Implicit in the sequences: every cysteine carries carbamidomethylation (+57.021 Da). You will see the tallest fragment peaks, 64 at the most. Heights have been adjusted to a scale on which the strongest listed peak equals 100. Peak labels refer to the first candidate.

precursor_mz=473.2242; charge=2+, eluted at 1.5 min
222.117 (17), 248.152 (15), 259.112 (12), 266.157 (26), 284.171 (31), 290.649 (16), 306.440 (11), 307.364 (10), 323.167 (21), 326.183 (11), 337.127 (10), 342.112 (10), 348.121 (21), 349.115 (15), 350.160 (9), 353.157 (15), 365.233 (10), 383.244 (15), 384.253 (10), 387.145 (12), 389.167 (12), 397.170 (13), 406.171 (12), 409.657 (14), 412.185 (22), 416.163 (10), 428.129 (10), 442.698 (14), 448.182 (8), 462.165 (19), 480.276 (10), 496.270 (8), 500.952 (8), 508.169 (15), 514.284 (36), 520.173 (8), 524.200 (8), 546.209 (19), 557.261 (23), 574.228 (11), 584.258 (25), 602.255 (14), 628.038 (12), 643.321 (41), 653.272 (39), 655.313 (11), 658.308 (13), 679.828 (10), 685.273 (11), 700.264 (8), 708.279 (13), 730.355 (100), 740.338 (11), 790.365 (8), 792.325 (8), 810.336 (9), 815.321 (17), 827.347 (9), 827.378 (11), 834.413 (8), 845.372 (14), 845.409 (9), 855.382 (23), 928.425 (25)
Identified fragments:
y2: 284.171
y3: 383.244
y4: 514.284
y5: 643.321
y6: 730.355
y4-H2O: 496.270
y7-NH3: 827.378
internal SEM: 348.121
internal NSEM: 462.165
Best match: TNSEMVHK, probability 99%
Share of listed intensity explained: 27%; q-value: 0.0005; Measured neutral mass: 944.434 Da

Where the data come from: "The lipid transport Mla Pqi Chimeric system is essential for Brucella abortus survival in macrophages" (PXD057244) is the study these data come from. The sample was sourced from Brucella abortus. Recorded for this sample: material: cell lysate; extract: Strep-tag affinity pull-down of MpcA (MagStrep XT beads). The protease used was trypsin. Source instrument: timsTOF Pro.